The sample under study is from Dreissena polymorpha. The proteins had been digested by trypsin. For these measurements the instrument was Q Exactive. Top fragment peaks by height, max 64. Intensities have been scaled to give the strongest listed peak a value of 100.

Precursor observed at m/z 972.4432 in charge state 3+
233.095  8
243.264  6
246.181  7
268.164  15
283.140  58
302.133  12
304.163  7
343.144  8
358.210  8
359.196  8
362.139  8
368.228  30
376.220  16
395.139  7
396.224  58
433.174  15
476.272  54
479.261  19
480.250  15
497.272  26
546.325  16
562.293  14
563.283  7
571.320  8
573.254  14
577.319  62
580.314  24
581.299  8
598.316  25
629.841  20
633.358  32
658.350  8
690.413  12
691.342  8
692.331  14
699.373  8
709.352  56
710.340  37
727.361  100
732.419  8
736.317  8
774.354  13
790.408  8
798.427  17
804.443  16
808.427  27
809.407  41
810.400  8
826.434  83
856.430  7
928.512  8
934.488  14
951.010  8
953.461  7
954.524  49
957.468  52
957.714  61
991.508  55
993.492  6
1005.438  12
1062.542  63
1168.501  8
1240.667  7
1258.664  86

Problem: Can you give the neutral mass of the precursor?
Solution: A neutral mass of 2914.308 Da follows from (m/z − 1.00728) × 3.

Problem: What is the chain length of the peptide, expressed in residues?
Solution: It has 27 residues.

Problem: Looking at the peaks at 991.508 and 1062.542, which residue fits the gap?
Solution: Delta = 71.034; match: alanine (A) (residue mass 71.037).

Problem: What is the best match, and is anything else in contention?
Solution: MTEAPLMC[Carbamidomethyl]AYC[Carbamidomethyl]VTEPVAGSDVSGIQTK
Estimated probability: 90%

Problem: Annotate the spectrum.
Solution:
376.220,y3
546.325,y5
633.358,y6
732.419,y7
934.488,y9
991.508,y10
1062.542,y11
1258.664,y13
629.841,y13²⁺
233.095,b2
362.139,b3
433.174,b4
774.354,b7
1168.501,b10
358.210,y3-H2O
359.196,y3-NH3
1240.667,y13-H2O
268.164,internal PVA
302.133,internal TEA
395.139,internal C[Carbamidomethyl]AY
573.254,internal PLMC[Carbamidomethyl]A
736.317,internal PLMC[Carbamidomethyl]AY

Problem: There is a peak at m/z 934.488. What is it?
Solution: Identity of m/z 934.488: y9 - the last 9 residues (SDVSGIQTK), charge 1+.